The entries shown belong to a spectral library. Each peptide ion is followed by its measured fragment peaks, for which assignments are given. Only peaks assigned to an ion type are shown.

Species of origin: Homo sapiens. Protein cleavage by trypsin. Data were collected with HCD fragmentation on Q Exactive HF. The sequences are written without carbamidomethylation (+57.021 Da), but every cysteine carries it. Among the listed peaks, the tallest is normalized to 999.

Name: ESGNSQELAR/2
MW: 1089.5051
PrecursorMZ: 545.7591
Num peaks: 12
84.045 298 imm E-18
86.097 300 imm L/I
102.055 715 a1
175.119 999 y1
189.087 264 a2
199.072 389 b2-18
246.156 369 y2
359.240 261 y3
488.283 608 y4
616.343 293 y5
703.374 509 y6
874.436 254 y8
Chance of being right: 0.99